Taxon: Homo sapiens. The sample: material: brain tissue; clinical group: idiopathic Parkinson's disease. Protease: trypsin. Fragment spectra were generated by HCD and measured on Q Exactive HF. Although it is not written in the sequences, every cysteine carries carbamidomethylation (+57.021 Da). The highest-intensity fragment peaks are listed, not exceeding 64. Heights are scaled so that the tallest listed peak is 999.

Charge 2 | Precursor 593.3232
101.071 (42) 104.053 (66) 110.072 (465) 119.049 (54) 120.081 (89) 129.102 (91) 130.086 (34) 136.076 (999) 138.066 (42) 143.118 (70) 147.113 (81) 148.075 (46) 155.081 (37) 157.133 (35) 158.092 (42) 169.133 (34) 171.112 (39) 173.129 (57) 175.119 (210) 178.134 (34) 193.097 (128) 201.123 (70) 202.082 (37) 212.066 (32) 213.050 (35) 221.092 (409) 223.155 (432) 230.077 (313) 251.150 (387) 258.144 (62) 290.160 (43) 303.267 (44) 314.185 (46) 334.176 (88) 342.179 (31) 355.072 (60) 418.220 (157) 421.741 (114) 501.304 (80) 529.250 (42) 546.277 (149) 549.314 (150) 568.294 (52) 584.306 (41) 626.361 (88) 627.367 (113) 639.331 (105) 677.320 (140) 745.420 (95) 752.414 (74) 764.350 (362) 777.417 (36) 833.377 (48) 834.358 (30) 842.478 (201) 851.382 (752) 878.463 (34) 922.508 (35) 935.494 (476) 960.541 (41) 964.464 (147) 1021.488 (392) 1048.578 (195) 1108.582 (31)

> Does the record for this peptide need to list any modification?
Yes, the peptide bears deamidation on N6.

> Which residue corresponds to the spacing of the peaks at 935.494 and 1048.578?
They sit 113.084 apart, and that matches leucine or isoleucine (L/I) (residue mass 113.084).

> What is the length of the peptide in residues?
11 residues in total.

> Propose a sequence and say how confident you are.
HLGTLN(deam)FGGIR - 0.98

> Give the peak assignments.
y1 +R at 175.119, y5 at 549.314, y9 at 935.494, y10 +L at 1048.578, b2 +HL at 251.150, y1-NH3 at 158.092, b3-H2O at 290.160, a2 at 223.155, imm. H at 110.072, imm. F at 120.081

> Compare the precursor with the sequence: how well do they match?
The calculated value is m/z 593.3224, and the resulting error is +1.4 ppm.

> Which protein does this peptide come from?
V-type proton ATPase 116 kDa subunit a 1 (ATP6V0A1, Q93050), residues 667 to 677.